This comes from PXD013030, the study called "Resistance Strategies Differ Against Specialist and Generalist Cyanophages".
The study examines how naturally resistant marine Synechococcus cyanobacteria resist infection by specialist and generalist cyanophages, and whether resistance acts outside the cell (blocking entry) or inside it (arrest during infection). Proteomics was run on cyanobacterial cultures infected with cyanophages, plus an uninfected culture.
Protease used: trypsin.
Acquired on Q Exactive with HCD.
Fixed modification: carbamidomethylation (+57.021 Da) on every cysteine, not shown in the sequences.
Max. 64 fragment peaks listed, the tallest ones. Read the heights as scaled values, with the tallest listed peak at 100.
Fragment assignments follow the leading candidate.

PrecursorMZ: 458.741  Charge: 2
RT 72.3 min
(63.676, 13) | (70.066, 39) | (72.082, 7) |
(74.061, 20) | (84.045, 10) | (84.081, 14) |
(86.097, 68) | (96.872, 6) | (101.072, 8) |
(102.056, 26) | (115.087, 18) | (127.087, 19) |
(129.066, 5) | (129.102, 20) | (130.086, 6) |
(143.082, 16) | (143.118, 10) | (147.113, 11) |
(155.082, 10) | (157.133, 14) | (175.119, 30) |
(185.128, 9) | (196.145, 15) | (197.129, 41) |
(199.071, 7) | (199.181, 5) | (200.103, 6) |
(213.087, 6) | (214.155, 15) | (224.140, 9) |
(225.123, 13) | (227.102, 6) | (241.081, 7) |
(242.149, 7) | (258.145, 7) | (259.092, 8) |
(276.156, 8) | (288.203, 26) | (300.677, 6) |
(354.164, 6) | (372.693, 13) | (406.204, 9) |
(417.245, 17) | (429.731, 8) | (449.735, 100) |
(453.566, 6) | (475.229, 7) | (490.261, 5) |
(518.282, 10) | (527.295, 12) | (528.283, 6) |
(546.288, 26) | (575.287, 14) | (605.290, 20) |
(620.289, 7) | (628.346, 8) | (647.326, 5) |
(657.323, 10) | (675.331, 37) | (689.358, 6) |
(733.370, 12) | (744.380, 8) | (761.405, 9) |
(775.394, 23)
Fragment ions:
* 84.045 = E-H2O immonium
* 86.097 = L/I immonium
* 101.072 = a1
* 102.056 = E immonium
* 175.119 = y1
* 214.155 = a2
* 224.140 = b2-H2O
* 225.123 = b2-NH3
* 242.149 = b2
* 288.203 = y2
* 354.164 = b3-NH3
* 417.245 = y3
* 449.735 = prec-H2O^2
* 528.283 = y4-H2O
* 546.288 = y4
* 657.323 = y5-H2O
* 675.331 = y5
Best candidate: QLEEEIR
How sure: 99%
Modifications: none
Theoretical neutral mass: 915.4662 Da
Matched intensity: 43%
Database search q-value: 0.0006
Order taken from the database: Q1-L2